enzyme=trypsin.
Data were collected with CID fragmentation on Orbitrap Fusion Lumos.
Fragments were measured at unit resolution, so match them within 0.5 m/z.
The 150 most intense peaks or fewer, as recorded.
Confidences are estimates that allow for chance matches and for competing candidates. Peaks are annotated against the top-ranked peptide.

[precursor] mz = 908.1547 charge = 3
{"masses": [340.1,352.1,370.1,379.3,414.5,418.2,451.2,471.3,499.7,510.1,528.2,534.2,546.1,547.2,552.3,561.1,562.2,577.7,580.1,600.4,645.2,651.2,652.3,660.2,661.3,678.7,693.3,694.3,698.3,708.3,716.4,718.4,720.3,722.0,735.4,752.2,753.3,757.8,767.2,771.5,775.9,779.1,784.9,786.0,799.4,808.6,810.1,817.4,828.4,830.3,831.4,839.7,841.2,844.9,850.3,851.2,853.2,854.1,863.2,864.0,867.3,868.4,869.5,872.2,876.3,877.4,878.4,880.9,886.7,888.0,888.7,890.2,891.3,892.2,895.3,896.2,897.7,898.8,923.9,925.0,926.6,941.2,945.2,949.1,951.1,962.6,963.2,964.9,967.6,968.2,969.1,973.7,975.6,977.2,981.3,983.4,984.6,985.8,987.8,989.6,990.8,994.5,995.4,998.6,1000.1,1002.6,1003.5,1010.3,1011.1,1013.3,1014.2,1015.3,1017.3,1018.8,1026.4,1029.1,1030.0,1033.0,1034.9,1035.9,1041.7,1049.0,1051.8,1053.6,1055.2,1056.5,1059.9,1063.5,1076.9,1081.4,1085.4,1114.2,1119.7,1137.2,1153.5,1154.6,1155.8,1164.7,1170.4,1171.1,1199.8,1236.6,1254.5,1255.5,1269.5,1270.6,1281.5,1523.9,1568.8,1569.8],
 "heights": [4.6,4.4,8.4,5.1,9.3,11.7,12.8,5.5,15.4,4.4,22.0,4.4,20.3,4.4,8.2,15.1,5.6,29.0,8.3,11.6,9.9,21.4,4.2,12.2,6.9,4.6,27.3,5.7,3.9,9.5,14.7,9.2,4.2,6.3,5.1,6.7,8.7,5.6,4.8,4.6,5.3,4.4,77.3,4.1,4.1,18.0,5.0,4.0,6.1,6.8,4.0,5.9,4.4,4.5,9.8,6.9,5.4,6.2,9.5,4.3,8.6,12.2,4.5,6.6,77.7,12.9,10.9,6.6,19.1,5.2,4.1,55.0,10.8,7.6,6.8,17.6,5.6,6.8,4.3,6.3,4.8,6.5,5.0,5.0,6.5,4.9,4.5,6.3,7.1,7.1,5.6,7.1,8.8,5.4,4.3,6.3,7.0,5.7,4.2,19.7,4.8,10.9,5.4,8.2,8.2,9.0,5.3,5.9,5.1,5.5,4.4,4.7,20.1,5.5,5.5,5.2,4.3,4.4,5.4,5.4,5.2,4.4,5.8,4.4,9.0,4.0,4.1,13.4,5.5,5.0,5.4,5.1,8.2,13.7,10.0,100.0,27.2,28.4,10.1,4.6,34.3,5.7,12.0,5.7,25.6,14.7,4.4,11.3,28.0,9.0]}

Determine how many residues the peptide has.
24 amino acid residues.

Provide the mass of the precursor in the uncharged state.
2721.442 Da. Working: subtract the proton mass 1.00728 from the m/z, then multiply by 3.

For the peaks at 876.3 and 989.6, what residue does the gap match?
Taking the difference yields 113.3, in agreement with leucine or isoleucine (L/I), residue mass 113.1.

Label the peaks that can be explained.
[(1154.6, "b9"), (876.3, "y8"), (784.9, "y15^2"), (1199.8, "y11"), (1568.8, "y15"), (1155.8, "b9 13C"), (989.6, "y9"), (877.4, "y8 13C"), (418.2, "b1"), (600.4, "y11^2"), (1523.9, "b13"), (1153.5, "y23^2"), (708.3, "y13^2"), (863.2, "y17^2"), (1569.8, "y15 13C"), (998.6, "b7"), (828.4, "b5"), (990.8, "y9 13C")]

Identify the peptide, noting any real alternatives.
[+304.2071]-IPNQALGGVPGSQPLLPSGM[+15.9949]DPTR - 99%